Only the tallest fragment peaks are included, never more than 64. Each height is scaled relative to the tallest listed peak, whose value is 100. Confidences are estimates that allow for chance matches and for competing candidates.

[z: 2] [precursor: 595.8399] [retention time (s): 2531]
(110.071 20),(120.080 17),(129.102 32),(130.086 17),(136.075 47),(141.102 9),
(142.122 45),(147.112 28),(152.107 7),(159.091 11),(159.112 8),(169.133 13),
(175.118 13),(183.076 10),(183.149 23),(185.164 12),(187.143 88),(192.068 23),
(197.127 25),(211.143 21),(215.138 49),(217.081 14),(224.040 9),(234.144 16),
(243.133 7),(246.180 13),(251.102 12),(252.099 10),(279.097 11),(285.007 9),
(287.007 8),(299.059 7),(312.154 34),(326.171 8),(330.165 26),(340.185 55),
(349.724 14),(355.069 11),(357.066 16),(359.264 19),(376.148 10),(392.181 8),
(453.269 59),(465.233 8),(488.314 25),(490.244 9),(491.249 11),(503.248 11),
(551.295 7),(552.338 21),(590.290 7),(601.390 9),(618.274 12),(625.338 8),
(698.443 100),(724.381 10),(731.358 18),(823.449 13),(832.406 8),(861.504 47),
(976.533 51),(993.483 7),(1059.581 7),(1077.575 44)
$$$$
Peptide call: ITDYPIELVK (99%)
Modified residues: none | Calculated mass: 1189.6594 Da | Backbone bonds with an ion: 8 of 9
Identified fragments:
- 129.102: y1-H2O
- 130.086: y1-NH3
- 136.075: Y immonium
- 147.112: y1
- 183.149: internal-PI-CO
- 187.143: a2
- 197.127: b2-H2O
- 211.143: internal-PI
- 215.138: b2
- 217.081: internal-TD
- 243.133: internal-IE
- 246.180: y2
- 251.102: internal-DY-CO
- 279.097: internal-DY
- 312.154: b3-H2O
- 330.165: b3
- 340.185: internal-PIE
- 349.724: y6++
- 359.264: y3
- 376.148: internal-DYP
- 453.269: internal-PIEL
- 503.248: internal-YPIE
- 552.338: internal-PIELV
- 601.390: y5
- 698.443: y6
- 832.406: b7
- 861.504: y7
- 976.533: y8
- 1077.575: y9

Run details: enzyme=trypsin. What were the spectra measured on? Q Exactive HF.